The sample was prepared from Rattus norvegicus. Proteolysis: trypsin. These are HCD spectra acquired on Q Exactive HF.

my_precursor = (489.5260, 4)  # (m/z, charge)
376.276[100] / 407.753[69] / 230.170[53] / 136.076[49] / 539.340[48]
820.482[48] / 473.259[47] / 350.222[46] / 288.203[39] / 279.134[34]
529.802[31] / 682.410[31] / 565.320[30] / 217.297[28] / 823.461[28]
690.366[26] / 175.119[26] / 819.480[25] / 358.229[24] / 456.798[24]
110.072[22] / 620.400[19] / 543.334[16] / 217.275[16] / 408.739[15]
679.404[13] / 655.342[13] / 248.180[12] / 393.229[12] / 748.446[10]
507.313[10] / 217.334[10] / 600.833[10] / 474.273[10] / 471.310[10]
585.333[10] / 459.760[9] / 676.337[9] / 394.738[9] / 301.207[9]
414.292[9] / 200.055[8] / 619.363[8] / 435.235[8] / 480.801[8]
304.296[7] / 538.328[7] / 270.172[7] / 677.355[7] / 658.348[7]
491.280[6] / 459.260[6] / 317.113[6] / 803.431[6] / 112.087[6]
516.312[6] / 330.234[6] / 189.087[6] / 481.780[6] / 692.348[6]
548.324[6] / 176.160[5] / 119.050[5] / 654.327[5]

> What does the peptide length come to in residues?
Its length is 13 residues.

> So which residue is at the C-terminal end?
Lysine (K).

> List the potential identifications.
[+229.1629]-AQHLHQ[+0.9840]LAADTYK[+229.1629]
Posterior probability: 98%

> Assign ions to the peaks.
110.072 immonium H, 136.076 immonium Y, 230.170 cleaved tag, 270.172 y2²⁺, 301.207 b1, 376.276 y1, 408.739 b5²⁺, 473.259 b6²⁺, 529.802 b7²⁺, 538.328 a3, 539.340 y2, 565.320 b8²⁺, 600.833 b9²⁺, 658.348 b10²⁺, 679.404 b4

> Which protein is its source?
Somatotropin (Gh1, P01244), residues 43 to 55.

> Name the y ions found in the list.
y1 and y2.

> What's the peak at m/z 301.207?
m/z 301.207 is labelled b1, which refers to the first residue (A), charge 1+.

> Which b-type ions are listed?
b1, b4, b5, b6, b7, b8, b9 and b10.